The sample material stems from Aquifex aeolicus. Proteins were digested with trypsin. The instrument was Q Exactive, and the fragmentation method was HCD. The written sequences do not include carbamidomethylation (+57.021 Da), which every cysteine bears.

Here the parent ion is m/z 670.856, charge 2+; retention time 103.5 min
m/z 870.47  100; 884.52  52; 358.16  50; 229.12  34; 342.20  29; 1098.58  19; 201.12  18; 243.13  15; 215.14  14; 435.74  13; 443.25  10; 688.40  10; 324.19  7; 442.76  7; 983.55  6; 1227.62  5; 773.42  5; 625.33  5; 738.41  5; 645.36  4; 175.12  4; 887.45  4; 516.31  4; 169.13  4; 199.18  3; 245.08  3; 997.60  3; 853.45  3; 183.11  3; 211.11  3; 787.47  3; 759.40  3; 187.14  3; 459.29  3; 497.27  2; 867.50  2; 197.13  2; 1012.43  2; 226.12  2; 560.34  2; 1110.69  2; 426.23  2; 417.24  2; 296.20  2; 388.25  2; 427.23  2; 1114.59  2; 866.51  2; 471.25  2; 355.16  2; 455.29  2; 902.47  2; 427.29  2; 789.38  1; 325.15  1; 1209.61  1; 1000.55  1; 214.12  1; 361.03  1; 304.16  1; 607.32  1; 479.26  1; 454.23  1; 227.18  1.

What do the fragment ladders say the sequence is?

Since the precursor at m/z 670.856 has charge 2+, its neutral mass is 1339.697 Da.

The y series is read from the C-terminus and starts from water plus a proton (19.018):
y1 175.12: +156.10 = R
y2 304.16: +129.04 = E
y3 417.24: +113.08 = L/I
y4 516.31: +99.07 = V
y5 645.36: +129.05 = E
y6 773.42: +128.06 = Q
y7 870.47: +97.05 = P
y8 983.55: +113.08 = L/I
y9 1098.58: +115.03 = D
y10 1227.62: +129.04 = E
What remains between the final y ion and the whole peptide (MH+)? 113.08 = L/I

In the b series, reading runs from the N-terminus and begins at a proton (1.007):
b2 243.13: +242.12 = possibly E + L/I, or K + N
b3 358.16: +115.03 = D
b4 471.25: +113.09 = L/I

matched_peptide = IEDIPQEVLER; calculated_mass = 1339.698 Da. These steps cannot tell L from I.

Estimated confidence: 99%
Identified fragments: {"y_1": 175.12, "a_2": 215.14, "internal PQ": 226.12, "b_2": 243.13, "internal ED": 245.08, "y_2": 304.16, "internal PQE": 355.16, "b_3": 358.16, "y_3": 417.24, "y_7-NH3 2+": 427.23, "y_7 2+": 435.74, "a_4": 443.25, "internal DIPQ": 454.23, "b_4": 471.25, "y_4": 516.31, "y_5": 645.36, "y_6": 773.42, "y_7-NH3": 853.45, "y_7": 870.47, "y_8": 983.55, "y_9": 1098.58, "y_10-H2O": 1209.61, "y_10": 1227.62}
Looks chimeric with: EVLIPVGATAQIK/2 at m/z 669.90, with b_2 229.12, b_3 342.20, y_3 388.25, b_4 455.29, y_4 459.29, y_5 560.34, y_7 688.40, y_8 787.47, y_9 884.52, y_10 997.60, y_11 1110.69